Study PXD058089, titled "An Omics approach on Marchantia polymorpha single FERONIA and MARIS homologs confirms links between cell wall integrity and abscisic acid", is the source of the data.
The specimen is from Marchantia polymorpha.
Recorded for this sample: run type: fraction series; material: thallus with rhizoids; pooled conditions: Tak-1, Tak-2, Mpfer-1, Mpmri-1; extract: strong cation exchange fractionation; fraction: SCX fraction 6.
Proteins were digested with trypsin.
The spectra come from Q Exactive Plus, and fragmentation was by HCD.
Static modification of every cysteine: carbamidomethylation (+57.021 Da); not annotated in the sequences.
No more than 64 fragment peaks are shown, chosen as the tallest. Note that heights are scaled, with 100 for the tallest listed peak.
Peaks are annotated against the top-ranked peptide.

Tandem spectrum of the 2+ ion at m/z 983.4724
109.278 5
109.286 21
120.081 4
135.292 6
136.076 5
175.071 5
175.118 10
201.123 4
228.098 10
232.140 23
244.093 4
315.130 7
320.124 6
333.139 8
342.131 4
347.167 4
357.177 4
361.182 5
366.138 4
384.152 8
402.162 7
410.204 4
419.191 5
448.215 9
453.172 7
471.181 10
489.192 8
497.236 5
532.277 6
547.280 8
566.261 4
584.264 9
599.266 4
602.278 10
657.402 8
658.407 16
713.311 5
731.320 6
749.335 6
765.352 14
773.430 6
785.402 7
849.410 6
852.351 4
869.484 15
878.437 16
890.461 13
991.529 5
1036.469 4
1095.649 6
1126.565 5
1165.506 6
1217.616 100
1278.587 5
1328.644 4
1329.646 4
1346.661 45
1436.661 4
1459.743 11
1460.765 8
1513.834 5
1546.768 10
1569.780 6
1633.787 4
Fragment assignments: y1 +R = 175.118 | y2 +G = 232.140 | y3 +D = 347.167 | y4 +T = 448.215 | y5 +V = 547.280 | y7 +SM = 765.352 | y8 +I = 878.437 | y9 +I = 991.529 | y11 +PE = 1217.616 | y12 +E = 1346.661 | y13 +I = 1459.743 | y14 +S = 1546.768 | y15 +S = 1633.787 | b2 +SS = 175.071 | b4 +AS = 333.139 | b8 = 749.335 | y12-H2O = 1328.644 | y12-NH3 = 1329.646 | b3-H2O = 228.098 | b4-H2O = 315.130 | b5-H2O = 402.162 | b6-H2O = 489.192 | b7-H2O = 602.278 | b8-H2O = 731.320 | SI internal = 201.123
Ranked matches:
- SSASSSIEPEIISMVTDGR (0.99)
Modified residues: none
Chemical formula: C80H136N22O33S
Mass error: -3.0 ppm
Cleavages seen: 14 of 18
Organism: Marchantia polymorpha
Observed mass: 1964.930 Da
Order not fixed by the main ion series: A3-S4, P9-E10, S13-M14